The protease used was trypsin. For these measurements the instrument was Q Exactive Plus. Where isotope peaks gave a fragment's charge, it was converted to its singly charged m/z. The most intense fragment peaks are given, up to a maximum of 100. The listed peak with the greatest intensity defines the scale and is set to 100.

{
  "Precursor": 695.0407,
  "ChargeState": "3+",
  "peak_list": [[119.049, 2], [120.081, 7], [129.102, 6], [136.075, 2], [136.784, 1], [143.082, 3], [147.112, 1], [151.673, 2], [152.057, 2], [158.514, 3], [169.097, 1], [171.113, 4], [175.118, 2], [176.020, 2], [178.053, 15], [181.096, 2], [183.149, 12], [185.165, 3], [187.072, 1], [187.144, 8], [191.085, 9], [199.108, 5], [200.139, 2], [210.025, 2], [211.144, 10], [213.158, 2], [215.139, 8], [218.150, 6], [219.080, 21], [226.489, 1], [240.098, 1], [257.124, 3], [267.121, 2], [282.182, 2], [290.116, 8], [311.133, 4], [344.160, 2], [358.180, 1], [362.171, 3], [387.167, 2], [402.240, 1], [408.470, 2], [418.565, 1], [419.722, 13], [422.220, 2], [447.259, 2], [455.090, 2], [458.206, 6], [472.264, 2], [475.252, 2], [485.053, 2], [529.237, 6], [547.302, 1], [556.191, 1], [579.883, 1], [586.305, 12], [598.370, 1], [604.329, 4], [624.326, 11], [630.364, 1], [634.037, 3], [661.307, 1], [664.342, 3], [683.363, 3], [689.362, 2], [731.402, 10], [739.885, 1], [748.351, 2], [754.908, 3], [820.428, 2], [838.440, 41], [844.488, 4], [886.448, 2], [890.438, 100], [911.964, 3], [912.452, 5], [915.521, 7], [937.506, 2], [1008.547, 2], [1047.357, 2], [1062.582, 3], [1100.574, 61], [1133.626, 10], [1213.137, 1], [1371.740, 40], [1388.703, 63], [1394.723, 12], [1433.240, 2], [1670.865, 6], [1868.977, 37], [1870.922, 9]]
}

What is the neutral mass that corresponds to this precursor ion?
2082.100 Da; that is (m/z − 1.00728) times 3.

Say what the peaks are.
147.112 y1, 218.150 y2, 547.302 y5, 604.329 y6, 838.440 y8, 419.722 y8++, 937.506 y9, 1008.547 y10, 1394.723 y14, 1670.865 y16, 886.448 y17++, 1868.977 y18, 215.139 b2, 129.102 y1-H2O, 200.139 y2-H2O, 820.428 y8-H2O, 731.402 b14-H2O++, 187.144 a2, 689.362 parent-NH3+++, 344.160 internal-PTY-H2O, 362.171 internal-PTY, 475.252 internal-PTYL, 136.075 imm(Y)

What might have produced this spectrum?
LTPTYLGESIAVPHGTVEAK [firm, 99%]

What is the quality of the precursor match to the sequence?
Error in ppm: +0.3 (calculated m/z 695.0405).